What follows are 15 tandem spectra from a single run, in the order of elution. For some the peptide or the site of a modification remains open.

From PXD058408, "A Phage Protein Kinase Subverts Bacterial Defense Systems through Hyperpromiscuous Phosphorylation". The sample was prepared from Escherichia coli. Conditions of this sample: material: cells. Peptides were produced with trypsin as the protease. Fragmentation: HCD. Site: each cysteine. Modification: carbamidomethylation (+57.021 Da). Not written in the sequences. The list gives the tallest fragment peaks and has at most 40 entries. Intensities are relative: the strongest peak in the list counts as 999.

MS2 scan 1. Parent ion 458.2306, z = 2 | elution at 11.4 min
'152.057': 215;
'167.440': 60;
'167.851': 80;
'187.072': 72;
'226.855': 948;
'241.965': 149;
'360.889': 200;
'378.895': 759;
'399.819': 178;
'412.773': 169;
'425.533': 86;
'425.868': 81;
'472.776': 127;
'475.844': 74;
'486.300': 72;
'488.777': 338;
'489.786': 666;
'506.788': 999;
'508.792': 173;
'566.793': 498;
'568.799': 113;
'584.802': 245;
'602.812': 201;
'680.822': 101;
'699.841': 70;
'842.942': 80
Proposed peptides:
* GEDQPNKK (90%)
Bond coverage: 2 of 7; Observed mass: 914.447 Da
Identified fragments:
'152.057': 215 unknown;
'167.440': 60 unknown;
'167.851': 80 unknown;
'187.072': 72 b2;
'226.855': 948 unknown;
'241.965': 149 unknown;
'360.889': 200 unknown;
'378.895': 759 unknown;
'399.819': 178 unknown;
'412.773': 169 unknown;
'425.533': 86 unknown;
'425.868': 81 unknown;
'472.776': 127 unknown;
'475.844': 74 unknown;
'486.300': 72 y4;
'488.777': 338 unknown;
'489.786': 666 unknown;
'506.788': 999 unknown;
'508.792': 173 unknown;
'566.793': 498 unknown;
'568.799': 113 unknown;
'584.802': 245 unknown;
'602.812': 201 unknown;
'680.822': 101 unknown;
'699.841': 70 unknown;
'842.942': 80 unknown

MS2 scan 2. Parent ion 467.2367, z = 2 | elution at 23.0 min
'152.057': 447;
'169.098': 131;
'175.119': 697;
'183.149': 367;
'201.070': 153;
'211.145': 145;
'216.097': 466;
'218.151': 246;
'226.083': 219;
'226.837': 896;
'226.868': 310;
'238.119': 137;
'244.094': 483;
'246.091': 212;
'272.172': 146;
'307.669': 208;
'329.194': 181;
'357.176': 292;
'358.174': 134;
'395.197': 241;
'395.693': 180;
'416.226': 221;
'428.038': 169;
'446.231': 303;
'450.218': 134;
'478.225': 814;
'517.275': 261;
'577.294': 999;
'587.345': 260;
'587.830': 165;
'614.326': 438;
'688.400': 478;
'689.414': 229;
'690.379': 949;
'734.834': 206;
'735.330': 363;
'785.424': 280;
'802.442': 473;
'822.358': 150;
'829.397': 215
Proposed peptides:
* NELVTSDR (99%)
Bond coverage: 4 of 7; Observed mass: 932.459 Da
Identified fragments:
'152.057': 447 unknown;
'169.098': 131 unknown;
'175.119': 697 y1;
'183.149': 367 unknown;
'201.070': 153 unknown;
'211.145': 145 unknown;
'216.097': 466 a2;
'218.151': 246 unknown;
'226.083': 219 b2-H2O;
'226.837': 896 unknown;
'226.868': 310 unknown;
'238.119': 137 unknown;
'244.094': 483 b2;
'246.091': 212 unknown;
'272.172': 146 unknown;
'307.669': 208 unknown;
'329.194': 181 unknown;
'357.176': 292 b3;
'358.174': 134 unknown;
'395.197': 241 unknown;
'395.693': 180 unknown;
'416.226': 221 unknown;
'428.038': 169 unknown;
'446.231': 303 unknown;
'450.218': 134 unknown;
'478.225': 814 y4;
'517.275': 261 unknown;
'577.294': 999 y5;
'587.345': 260 unknown;
'587.830': 165 unknown;
'614.326': 438 unknown;
'688.400': 478 unknown;
'689.414': 229 unknown;
'690.379': 949 y6;
'734.834': 206 unknown;
'735.330': 363 unknown;
'785.424': 280 unknown;
'802.442': 473 unknown;
'822.358': 150 unknown;
'829.397': 215 unknown

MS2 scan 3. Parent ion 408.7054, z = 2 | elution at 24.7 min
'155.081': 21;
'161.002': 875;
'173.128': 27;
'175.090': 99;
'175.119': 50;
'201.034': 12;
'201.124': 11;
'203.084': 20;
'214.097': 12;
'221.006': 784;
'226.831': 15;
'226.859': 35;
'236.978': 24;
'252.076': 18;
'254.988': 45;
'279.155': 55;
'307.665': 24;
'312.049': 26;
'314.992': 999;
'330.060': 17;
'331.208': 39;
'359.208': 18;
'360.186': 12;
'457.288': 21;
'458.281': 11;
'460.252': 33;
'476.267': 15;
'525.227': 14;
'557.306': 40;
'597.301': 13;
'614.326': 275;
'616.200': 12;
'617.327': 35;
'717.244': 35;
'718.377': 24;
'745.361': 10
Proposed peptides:
* AMKHSDK (85%)
Bond coverage: 2 of 6; Observed mass: 815.396 Da
Identified fragments:
'155.081': 21 unknown;
'161.002': 875 unknown;
'173.128': 27 unknown;
'175.090': 99 a2;
'175.119': 50 unknown;
'201.034': 12 unknown;
'201.124': 11 unknown;
'203.084': 20 b2;
'214.097': 12 unknown;
'221.006': 784 unknown;
'226.831': 15 unknown;
'226.859': 35 unknown;
'236.978': 24 unknown;
'252.076': 18 unknown;
'254.988': 45 unknown;
'279.155': 55 unknown;
'307.665': 24 y5^2;
'312.049': 26 unknown;
'314.992': 999 unknown;
'330.060': 17 unknown;
'331.208': 39 unknown;
'359.208': 18 unknown;
'360.186': 12 unknown;
'457.288': 21 unknown;
'458.281': 11 unknown;
'460.252': 33 unknown;
'476.267': 15 unknown;
'525.227': 14 unknown;
'557.306': 40 unknown;
'597.301': 13 y5-NH3;
'614.326': 275 y5;
'616.200': 12 unknown;
'617.327': 35 unknown;
'717.244': 35 unknown;
'718.377': 24 unknown;
'745.361': 10 y6

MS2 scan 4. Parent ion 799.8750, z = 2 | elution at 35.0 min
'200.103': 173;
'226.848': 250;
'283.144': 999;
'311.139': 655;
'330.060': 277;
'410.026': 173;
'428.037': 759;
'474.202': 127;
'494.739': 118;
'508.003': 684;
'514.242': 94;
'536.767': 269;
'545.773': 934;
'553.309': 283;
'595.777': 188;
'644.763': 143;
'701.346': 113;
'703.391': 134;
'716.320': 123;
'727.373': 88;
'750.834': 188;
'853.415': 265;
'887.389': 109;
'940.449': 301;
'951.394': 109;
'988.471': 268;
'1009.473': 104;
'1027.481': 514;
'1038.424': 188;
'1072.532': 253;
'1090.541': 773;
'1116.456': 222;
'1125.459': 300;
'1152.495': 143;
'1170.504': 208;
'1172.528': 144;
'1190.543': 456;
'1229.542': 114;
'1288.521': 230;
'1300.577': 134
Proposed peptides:
* AQVAINDGNPDEAER (90%)
Bond coverage: 6 of 14; Observed mass: 1597.735 Da
Identified fragments:
'200.103': 173 b2;
'226.848': 250 unknown;
'283.144': 999 unknown;
'311.139': 655 unknown;
'330.060': 277 unknown;
'410.026': 173 unknown;
'428.037': 759 unknown;
'474.202': 127 unknown;
'494.739': 118 unknown;
'508.003': 684 unknown;
'514.242': 94 unknown;
'536.767': 269 unknown;
'545.773': 934 unknown;
'553.309': 283 unknown;
'595.777': 188 unknown;
'644.763': 143 unknown;
'701.346': 113 unknown;
'703.391': 134 unknown;
'716.320': 123 y6;
'727.373': 88 unknown;
'750.834': 188 unknown;
'853.415': 265 unknown;
'887.389': 109 y8;
'940.449': 301 unknown;
'951.394': 109 unknown;
'988.471': 268 unknown;
'1009.473': 104 unknown;
'1027.481': 514 unknown;
'1038.424': 188 unknown;
'1072.532': 253 unknown;
'1090.541': 773 unknown;
'1116.456': 222 y10;
'1125.459': 300 unknown;
'1152.495': 143 unknown;
'1170.504': 208 unknown;
'1172.528': 144 unknown;
'1190.543': 456 unknown;
'1229.542': 114 y11;
'1288.521': 230 unknown;
'1300.577': 134 y12

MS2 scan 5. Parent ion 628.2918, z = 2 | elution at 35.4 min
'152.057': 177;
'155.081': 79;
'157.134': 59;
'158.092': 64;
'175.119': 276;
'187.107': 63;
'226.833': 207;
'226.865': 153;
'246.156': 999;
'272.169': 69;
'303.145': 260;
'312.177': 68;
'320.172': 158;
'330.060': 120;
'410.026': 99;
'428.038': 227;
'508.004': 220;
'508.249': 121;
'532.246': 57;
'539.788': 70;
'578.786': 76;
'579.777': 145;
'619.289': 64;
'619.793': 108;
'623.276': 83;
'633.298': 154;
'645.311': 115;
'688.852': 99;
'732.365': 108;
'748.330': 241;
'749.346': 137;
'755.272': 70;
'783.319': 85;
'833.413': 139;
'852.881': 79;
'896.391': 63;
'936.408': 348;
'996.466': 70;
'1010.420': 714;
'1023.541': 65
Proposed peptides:
* YRPTDDFDAR (99%)
Bond coverage: 5 of 9; Observed mass: 1254.569 Da
Identified fragments:
'152.057': 177 unknown;
'155.081': 79 unknown;
'157.134': 59 unknown;
'158.092': 64 y1-NH3;
'175.119': 276 y1;
'187.107': 63 unknown;
'226.833': 207 unknown;
'226.865': 153 unknown;
'246.156': 999 y2;
'272.169': 69 unknown;
'303.145': 260 b2-NH3;
'312.177': 68 unknown;
'320.172': 158 b2;
'330.060': 120 unknown;
'410.026': 99 unknown;
'428.038': 227 unknown;
'508.004': 220 unknown;
'508.249': 121 y4;
'532.246': 57 unknown;
'539.788': 70 unknown;
'578.786': 76 unknown;
'579.777': 145 unknown;
'619.289': 64 precursor-H2O^2;
'619.793': 108 unknown;
'623.276': 83 y5;
'633.298': 154 b5;
'645.311': 115 unknown;
'688.852': 99 unknown;
'732.365': 108 unknown;
'748.330': 241 b6;
'749.346': 137 unknown;
'755.272': 70 unknown;
'783.319': 85 unknown;
'833.413': 139 unknown;
'852.881': 79 unknown;
'896.391': 63 unknown;
'936.408': 348 y8;
'996.466': 70 unknown;
'1010.420': 714 b8;
'1023.541': 65 unknown

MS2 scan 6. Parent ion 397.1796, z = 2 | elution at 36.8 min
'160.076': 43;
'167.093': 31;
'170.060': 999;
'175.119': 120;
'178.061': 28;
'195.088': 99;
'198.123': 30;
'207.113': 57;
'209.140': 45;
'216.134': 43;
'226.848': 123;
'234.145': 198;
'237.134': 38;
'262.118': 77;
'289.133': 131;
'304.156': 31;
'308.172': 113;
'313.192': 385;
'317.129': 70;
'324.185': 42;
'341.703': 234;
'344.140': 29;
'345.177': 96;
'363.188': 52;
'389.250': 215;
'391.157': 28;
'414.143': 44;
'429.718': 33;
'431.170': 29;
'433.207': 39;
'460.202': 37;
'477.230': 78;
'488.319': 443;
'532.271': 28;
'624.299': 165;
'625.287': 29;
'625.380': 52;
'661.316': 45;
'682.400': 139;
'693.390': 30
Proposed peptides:
* DDISESK (90%)
Bond coverage: 3 of 6; Observed mass: 792.345 Da
Identified fragments:
'160.076': 43 unknown;
'167.093': 31 unknown;
'170.060': 999 unknown;
'175.119': 120 unknown;
'178.061': 28 unknown;
'195.088': 99 unknown;
'198.123': 30 unknown;
'207.113': 57 unknown;
'209.140': 45 unknown;
'216.134': 43 y2-H2O;
'226.848': 123 unknown;
'234.145': 198 y2;
'237.134': 38 unknown;
'262.118': 77 unknown;
'289.133': 131 unknown;
'304.156': 31 unknown;
'308.172': 113 unknown;
'313.192': 385 unknown;
'317.129': 70 unknown;
'324.185': 42 unknown;
'341.703': 234 unknown;
'344.140': 29 b3;
'345.177': 96 y3-H2O;
'363.188': 52 y3;
'389.250': 215 unknown;
'391.157': 28 unknown;
'414.143': 44 unknown;
'429.718': 33 unknown;
'431.170': 29 b4;
'433.207': 39 unknown;
'460.202': 37 unknown;
'477.230': 78 unknown;
'488.319': 443 unknown;
'532.271': 28 unknown;
'624.299': 165 unknown;
'625.287': 29 unknown;
'625.380': 52 unknown;
'661.316': 45 y6-NH3;
'682.400': 139 unknown;
'693.390': 30 unknown

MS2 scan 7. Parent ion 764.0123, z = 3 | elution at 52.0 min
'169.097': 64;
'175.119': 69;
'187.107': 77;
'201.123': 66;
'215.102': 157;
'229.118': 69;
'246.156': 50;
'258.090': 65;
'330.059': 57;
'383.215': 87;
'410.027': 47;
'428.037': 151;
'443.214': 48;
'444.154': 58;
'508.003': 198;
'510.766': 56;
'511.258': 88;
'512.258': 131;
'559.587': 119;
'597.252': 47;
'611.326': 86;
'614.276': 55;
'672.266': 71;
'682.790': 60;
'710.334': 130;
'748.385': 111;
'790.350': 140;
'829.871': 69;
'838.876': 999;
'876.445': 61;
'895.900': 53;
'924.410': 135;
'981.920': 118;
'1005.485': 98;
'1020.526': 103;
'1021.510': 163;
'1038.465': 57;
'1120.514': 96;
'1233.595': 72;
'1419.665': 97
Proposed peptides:
* VDLDGNPCGELDEQHVEHAR (99%)
Bond coverage: 17 of 19; Observed mass: 2289.015 Da
Identified fragments:
'169.097': 64 unknown;
'175.119': 69 y1;
'187.107': 77 a2;
'201.123': 66 internal-DL-CO;
'215.102': 157 b2;
'229.118': 69 internal-DL;
'246.156': 50 y2;
'258.090': 65 internal-PC;
'330.059': 57 unknown;
'383.215': 87 y3;
'410.027': 47 unknown;
'428.037': 151 unknown;
'443.214': 48 b4;
'444.154': 58 internal-PCGE;
'508.003': 198 unknown;
'510.766': 56 unknown;
'511.258': 88 unknown;
'512.258': 131 y4;
'559.587': 119 unknown;
'597.252': 47 b6-NH3;
'611.326': 86 y5;
'614.276': 55 b6;
'672.266': 71 internal-PCGELD;
'682.790': 60 unknown;
'710.334': 130 y12^2;
'748.385': 111 y6;
'790.350': 140 y13^2;
'829.871': 69 y14-H2O^2;
'838.876': 999 y14^2;
'876.445': 61 y7;
'895.900': 53 y15^2;
'924.410': 135 y16^2;
'981.920': 118 y17^2;
'1005.485': 98 y8;
'1020.526': 103 unknown;
'1021.510': 163 unknown;
'1038.465': 57 y18^2;
'1120.514': 96 y9;
'1233.595': 72 y10;
'1419.665': 97 y12

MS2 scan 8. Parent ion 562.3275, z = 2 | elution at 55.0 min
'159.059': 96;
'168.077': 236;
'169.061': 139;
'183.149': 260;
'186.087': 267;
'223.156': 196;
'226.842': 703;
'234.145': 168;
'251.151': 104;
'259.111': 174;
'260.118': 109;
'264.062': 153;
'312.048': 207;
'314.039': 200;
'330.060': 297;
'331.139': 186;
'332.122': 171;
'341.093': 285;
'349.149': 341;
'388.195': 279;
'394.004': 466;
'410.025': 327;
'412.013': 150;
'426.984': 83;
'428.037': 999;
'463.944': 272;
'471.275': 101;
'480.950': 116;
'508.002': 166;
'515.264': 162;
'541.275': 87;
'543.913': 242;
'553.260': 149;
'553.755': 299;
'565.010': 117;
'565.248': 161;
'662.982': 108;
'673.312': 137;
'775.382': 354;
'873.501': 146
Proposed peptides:
* HINLVVVDSK (60%)
Observed mass: 1122.640 Da
Identified fragments:
'159.059': 96 unknown;
'168.077': 236 unknown;
'169.061': 139 unknown;
'183.149': 260 unknown;
'186.087': 267 unknown;
'223.156': 196 a2;
'226.842': 703 unknown;
'234.145': 168 y2;
'251.151': 104 b2;
'259.111': 174 unknown;
'260.118': 109 unknown;
'264.062': 153 unknown;
'312.048': 207 unknown;
'314.039': 200 unknown;
'330.060': 297 unknown;
'331.139': 186 unknown;
'332.122': 171 unknown;
'341.093': 285 unknown;
'349.149': 341 unknown;
'388.195': 279 unknown;
'394.004': 466 unknown;
'410.025': 327 unknown;
'412.013': 150 unknown;
'426.984': 83 unknown;
'428.037': 999 unknown;
'463.944': 272 unknown;
'471.275': 101 unknown;
'480.950': 116 unknown;
'508.002': 166 unknown;
'515.264': 162 unknown;
'541.275': 87 unknown;
'543.913': 242 unknown;
'553.260': 149 unknown;
'553.755': 299 unknown;
'565.010': 117 unknown;
'565.248': 161 unknown;
'662.982': 108 unknown;
'673.312': 137 unknown;
'775.382': 354 unknown;
'873.501': 146 y8

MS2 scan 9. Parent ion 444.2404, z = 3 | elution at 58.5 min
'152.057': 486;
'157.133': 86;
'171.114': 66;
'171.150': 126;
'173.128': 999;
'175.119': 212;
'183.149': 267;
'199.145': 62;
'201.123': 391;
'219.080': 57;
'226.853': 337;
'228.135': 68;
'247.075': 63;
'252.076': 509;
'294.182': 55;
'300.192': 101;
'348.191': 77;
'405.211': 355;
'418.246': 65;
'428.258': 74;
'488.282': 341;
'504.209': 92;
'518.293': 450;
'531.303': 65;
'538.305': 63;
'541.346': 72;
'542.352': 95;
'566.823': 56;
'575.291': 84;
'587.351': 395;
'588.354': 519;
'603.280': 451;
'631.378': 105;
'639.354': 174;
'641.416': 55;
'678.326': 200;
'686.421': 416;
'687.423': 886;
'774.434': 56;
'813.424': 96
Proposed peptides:
* KMEDVPIIGGGSK (99%)
Bond coverage: 6 of 12; Observed mass: 1329.699 Da
Identified fragments:
'152.057': 486 unknown;
'157.133': 86 unknown;
'171.114': 66 unknown;
'171.150': 126 unknown;
'173.128': 999 unknown;
'175.119': 212 unknown;
'183.149': 267 unknown;
'199.145': 62 unknown;
'201.123': 391 unknown;
'219.080': 57 unknown;
'226.853': 337 unknown;
'228.135': 68 unknown;
'247.075': 63 unknown;
'252.076': 509 unknown;
'294.182': 55 unknown;
'300.192': 101 unknown;
'348.191': 77 y4;
'405.211': 355 y5;
'418.246': 65 unknown;
'428.258': 74 unknown;
'488.282': 341 unknown;
'504.209': 92 b4;
'518.293': 450 y6;
'531.303': 65 unknown;
'538.305': 63 unknown;
'541.346': 72 unknown;
'542.352': 95 unknown;
'566.823': 56 unknown;
'575.291': 84 a5;
'587.351': 395 unknown;
'588.354': 519 unknown;
'603.280': 451 b5;
'631.378': 105 y7;
'639.354': 174 unknown;
'641.416': 55 unknown;
'678.326': 200 unknown;
'686.421': 416 unknown;
'687.423': 886 unknown;
'774.434': 56 unknown;
'813.424': 96 b7
Probably mixed in: SIVVAIER [z=2] - y1 (175.119), b2 (201.123), b3 (300.192), y4 (488.282), y5 (587.351), y6 (686.421)

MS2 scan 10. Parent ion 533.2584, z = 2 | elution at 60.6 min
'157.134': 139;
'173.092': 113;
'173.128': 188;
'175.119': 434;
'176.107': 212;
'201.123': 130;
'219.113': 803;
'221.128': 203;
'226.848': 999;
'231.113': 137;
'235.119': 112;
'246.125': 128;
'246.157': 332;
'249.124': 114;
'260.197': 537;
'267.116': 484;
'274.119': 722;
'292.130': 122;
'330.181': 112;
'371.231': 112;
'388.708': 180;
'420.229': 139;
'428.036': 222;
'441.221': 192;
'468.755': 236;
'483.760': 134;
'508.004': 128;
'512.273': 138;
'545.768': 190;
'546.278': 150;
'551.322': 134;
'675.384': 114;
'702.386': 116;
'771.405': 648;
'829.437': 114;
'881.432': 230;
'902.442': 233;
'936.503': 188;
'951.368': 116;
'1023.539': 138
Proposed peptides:
* YMGYYQLK (99%)
Bond coverage: 4 of 7; Observed mass: 1064.502 Da
Identified fragments:
'157.134': 139 unknown;
'173.092': 113 unknown;
'173.128': 188 unknown;
'175.119': 434 unknown;
'176.107': 212 unknown;
'201.123': 130 unknown;
'219.113': 803 unknown;
'221.128': 203 unknown;
'226.848': 999 unknown;
'231.113': 137 unknown;
'235.119': 112 unknown;
'246.125': 128 unknown;
'246.157': 332 unknown;
'249.124': 114 unknown;
'260.197': 537 y2;
'267.116': 484 a2;
'274.119': 722 unknown;
'292.130': 122 unknown;
'330.181': 112 unknown;
'371.231': 112 y3-NH3;
'388.708': 180 unknown;
'420.229': 139 unknown;
'428.036': 222 unknown;
'441.221': 192 unknown;
'468.755': 236 unknown;
'483.760': 134 unknown;
'508.004': 128 unknown;
'512.273': 138 unknown;
'545.768': 190 unknown;
'546.278': 150 unknown;
'551.322': 134 y4;
'675.384': 114 unknown;
'702.386': 116 unknown;
'771.405': 648 y6;
'829.437': 114 unknown;
'881.432': 230 unknown;
'902.442': 233 y7;
'936.503': 188 unknown;
'951.368': 116 unknown;
'1023.539': 138 unknown

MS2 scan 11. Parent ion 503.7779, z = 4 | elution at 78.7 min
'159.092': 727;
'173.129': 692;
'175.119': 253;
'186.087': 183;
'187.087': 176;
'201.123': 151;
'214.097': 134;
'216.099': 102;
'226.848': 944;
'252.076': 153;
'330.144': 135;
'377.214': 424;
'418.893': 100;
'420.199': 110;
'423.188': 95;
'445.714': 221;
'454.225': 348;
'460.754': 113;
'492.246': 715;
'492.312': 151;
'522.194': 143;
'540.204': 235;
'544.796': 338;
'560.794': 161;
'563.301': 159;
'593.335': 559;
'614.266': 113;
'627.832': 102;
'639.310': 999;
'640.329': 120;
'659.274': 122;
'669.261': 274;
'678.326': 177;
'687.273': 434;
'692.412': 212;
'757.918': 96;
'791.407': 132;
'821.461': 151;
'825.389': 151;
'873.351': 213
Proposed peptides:
* TVGQLLKEHNAEVTGFIR (90%)
Bond coverage: 5 of 17; Observed mass: 2011.082 Da
Identified fragments:
'159.092': 727 unknown;
'173.129': 692 a2;
'175.119': 253 y1;
'186.087': 183 unknown;
'187.087': 176 unknown;
'201.123': 151 b2;
'214.097': 134 unknown;
'216.099': 102 unknown;
'226.848': 944 unknown;
'252.076': 153 unknown;
'330.144': 135 unknown;
'377.214': 424 unknown;
'418.893': 100 unknown;
'420.199': 110 unknown;
'423.188': 95 unknown;
'445.714': 221 unknown;
'454.225': 348 unknown;
'460.754': 113 unknown;
'492.246': 715 unknown;
'492.312': 151 unknown;
'522.194': 143 unknown;
'540.204': 235 unknown;
'544.796': 338 unknown;
'560.794': 161 unknown;
'563.301': 159 y10-H2O^2;
'593.335': 559 y5;
'614.266': 113 unknown;
'627.832': 102 unknown;
'639.310': 999 unknown;
'640.329': 120 unknown;
'659.274': 122 unknown;
'669.261': 274 unknown;
'678.326': 177 unknown;
'687.273': 434 unknown;
'692.412': 212 y6;
'757.918': 96 unknown;
'791.407': 132 unknown;
'821.461': 151 y7;
'825.389': 151 unknown;
'873.351': 213 unknown
Probably mixed in: ADHDTFWFDTTR [z=3] - y3 (377.214), y4 (492.246), b5 (540.204), y5 (639.310), b6 (687.273), y6 (825.389), b7 (873.351)

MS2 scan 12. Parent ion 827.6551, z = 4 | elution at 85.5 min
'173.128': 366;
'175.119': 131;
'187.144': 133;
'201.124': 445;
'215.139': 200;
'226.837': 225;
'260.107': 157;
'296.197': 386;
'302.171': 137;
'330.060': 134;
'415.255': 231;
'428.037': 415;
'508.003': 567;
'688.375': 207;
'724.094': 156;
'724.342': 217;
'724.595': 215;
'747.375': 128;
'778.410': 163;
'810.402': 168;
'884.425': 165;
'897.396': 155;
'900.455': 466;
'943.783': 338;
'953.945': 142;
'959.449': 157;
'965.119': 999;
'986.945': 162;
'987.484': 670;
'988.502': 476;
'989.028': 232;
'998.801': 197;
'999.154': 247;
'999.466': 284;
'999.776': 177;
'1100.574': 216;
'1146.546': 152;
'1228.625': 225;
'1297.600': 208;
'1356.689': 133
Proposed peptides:
* LSLTPM(+15.99)GTQAHEWFQAHQQISPDLANSQR (90%)
Bond coverage: 12 of 28; Observed mass: 3306.591 Da
Identified fragments:
'173.128': 366 a2;
'175.119': 131 y1;
'187.144': 133 internal-LT-CO;
'201.124': 445 b2;
'215.139': 200 internal-LT;
'226.837': 225 unknown;
'260.107': 157 unknown;
'296.197': 386 b3-H2O;
'302.171': 137 internal-SLT;
'330.060': 134 unknown;
'415.255': 231 b4;
'428.037': 415 unknown;
'508.003': 567 unknown;
'688.375': 207 y6;
'724.094': 156 unknown;
'724.342': 217 unknown;
'724.595': 215 unknown;
'747.375': 128 y13^2;
'778.410': 163 unknown;
'810.402': 168 unknown;
'884.425': 165 unknown;
'897.396': 155 unknown;
'900.455': 466 y8;
'943.783': 338 unknown;
'953.945': 142 unknown;
'959.449': 157 unknown;
'965.119': 999 y25^3;
'986.945': 162 unknown;
'987.484': 670 y9;
'988.502': 476 unknown;
'989.028': 232 unknown;
'998.801': 197 y26^3;
'999.154': 247 unknown;
'999.466': 284 unknown;
'999.776': 177 unknown;
'1100.574': 216 y10;
'1146.546': 152 y19^2;
'1228.625': 225 y11;
'1297.600': 208 unknown;
'1356.689': 133 y12

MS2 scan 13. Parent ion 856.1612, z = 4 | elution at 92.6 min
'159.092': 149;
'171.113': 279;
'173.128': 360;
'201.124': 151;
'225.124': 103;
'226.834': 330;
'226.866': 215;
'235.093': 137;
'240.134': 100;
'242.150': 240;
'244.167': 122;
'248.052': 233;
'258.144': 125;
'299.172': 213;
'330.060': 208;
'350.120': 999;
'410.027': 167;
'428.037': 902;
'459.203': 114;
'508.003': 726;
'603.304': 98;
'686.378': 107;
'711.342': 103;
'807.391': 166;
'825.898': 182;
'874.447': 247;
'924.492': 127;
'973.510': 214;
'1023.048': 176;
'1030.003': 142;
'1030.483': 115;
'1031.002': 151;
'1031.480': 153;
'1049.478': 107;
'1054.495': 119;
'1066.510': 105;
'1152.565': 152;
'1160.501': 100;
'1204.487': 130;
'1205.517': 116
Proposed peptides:
* HDFIANGGELKPQENPNAQAIQDDLKDIDSE (60%)
Observed mass: 3420.616 Da
Identified fragments:
'159.092': 149 unknown;
'171.113': 279 unknown;
'173.128': 360 unknown;
'201.124': 151 unknown;
'225.124': 103 unknown;
'226.834': 330 unknown;
'226.866': 215 unknown;
'235.093': 137 y2;
'240.134': 100 unknown;
'242.150': 240 unknown;
'244.167': 122 unknown;
'248.052': 233 unknown;
'258.144': 125 unknown;
'299.172': 213 internal-IAN;
'330.060': 208 unknown;
'350.120': 999 y3;
'410.027': 167 unknown;
'428.037': 902 unknown;
'459.203': 114 y8-NH3^2;
'508.003': 726 unknown;
'603.304': 98 unknown;
'686.378': 107 unknown;
'711.342': 103 b20^3;
'807.391': 166 unknown;
'825.898': 182 b15^2;
'874.447': 247 unknown;
'924.492': 127 unknown;
'973.510': 214 unknown;
'1023.048': 176 unknown;
'1030.003': 142 unknown;
'1030.483': 115 unknown;
'1031.002': 151 b19^2;
'1031.480': 153 unknown;
'1049.478': 107 unknown;
'1054.495': 119 b10;
'1066.510': 105 b20^2;
'1152.565': 152 unknown;
'1160.501': 100 y10-NH3;
'1204.487': 130 unknown;
'1205.517': 116 unknown

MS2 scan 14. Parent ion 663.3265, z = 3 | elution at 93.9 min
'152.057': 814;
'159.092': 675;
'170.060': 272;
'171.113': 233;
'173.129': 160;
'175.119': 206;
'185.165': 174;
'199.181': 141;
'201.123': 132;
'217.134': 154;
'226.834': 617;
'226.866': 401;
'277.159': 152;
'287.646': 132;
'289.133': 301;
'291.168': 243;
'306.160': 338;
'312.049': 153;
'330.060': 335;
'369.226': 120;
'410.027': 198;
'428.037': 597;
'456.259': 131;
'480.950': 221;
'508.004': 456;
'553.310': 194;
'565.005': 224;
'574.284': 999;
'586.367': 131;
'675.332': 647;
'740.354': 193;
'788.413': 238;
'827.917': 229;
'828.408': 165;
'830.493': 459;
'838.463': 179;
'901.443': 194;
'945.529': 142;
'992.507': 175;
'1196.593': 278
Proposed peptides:
* WFNESKGFGFITPADGSK (90%)
Bond coverage: 8 of 17; Observed mass: 1986.958 Da
Identified fragments:
'152.057': 814 unknown;
'159.092': 675 imm(W);
'170.060': 272 unknown;
'171.113': 233 unknown;
'173.129': 160 unknown;
'175.119': 206 unknown;
'185.165': 174 unknown;
'199.181': 141 unknown;
'201.123': 132 unknown;
'217.134': 154 unknown;
'226.834': 617 unknown;
'226.866': 401 unknown;
'277.159': 152 unknown;
'287.646': 132 y6^2;
'289.133': 301 unknown;
'291.168': 243 y3;
'306.160': 338 a2;
'312.049': 153 unknown;
'330.060': 335 unknown;
'369.226': 120 unknown;
'410.027': 198 unknown;
'428.037': 597 unknown;
'456.259': 131 unknown;
'480.950': 221 unknown;
'508.004': 456 unknown;
'553.310': 194 unknown;
'565.005': 224 unknown;
'574.284': 999 y6;
'586.367': 131 unknown;
'675.332': 647 y7;
'740.354': 193 unknown;
'788.413': 238 y8;
'827.917': 229 y16^2;
'828.408': 165 unknown;
'830.493': 459 unknown;
'838.463': 179 unknown;
'901.443': 194 y17^2;
'945.529': 142 unknown;
'992.507': 175 y10;
'1196.593': 278 y12

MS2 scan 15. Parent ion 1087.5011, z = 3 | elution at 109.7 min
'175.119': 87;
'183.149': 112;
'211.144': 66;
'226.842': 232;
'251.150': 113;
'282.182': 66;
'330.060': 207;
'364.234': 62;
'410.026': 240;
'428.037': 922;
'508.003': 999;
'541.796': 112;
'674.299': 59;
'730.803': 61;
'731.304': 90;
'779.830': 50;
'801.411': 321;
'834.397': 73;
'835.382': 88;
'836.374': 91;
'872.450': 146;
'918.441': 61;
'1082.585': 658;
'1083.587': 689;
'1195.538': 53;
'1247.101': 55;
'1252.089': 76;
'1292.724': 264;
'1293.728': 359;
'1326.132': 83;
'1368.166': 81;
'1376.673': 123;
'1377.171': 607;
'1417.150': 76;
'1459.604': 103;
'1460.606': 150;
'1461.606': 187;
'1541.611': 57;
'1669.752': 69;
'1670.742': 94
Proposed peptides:
* YPEVNASIDGDDVVYHNYFDVSMAVSTPR (50%)
Observed mass: 3259.481 Da
Identified fragments:
'175.119': 87 y1;
'183.149': 112 unknown;
'211.144': 66 unknown;
'226.842': 232 unknown;
'251.150': 113 unknown;
'282.182': 66 unknown;
'330.060': 207 unknown;
'364.234': 62 unknown;
'410.026': 240 unknown;
'428.037': 922 unknown;
'508.003': 999 unknown;
'541.796': 112 unknown;
'674.299': 59 unknown;
'730.803': 61 unknown;
'731.304': 90 unknown;
'779.830': 50 unknown;
'801.411': 321 unknown;
'834.397': 73 unknown;
'835.382': 88 unknown;
'836.374': 91 unknown;
'872.450': 146 unknown;
'918.441': 61 unknown;
'1082.585': 658 unknown;
'1083.587': 689 unknown;
'1195.538': 53 unknown;
'1247.101': 55 unknown;
'1252.089': 76 unknown;
'1292.724': 264 unknown;
'1293.728': 359 unknown;
'1326.132': 83 unknown;
'1368.166': 81 unknown;
'1376.673': 123 unknown;
'1377.171': 607 unknown;
'1417.150': 76 unknown;
'1459.604': 103 unknown;
'1460.606': 150 unknown;
'1461.606': 187 unknown;
'1541.611': 57 unknown;
'1669.752': 69 unknown;
'1670.742': 94 unknown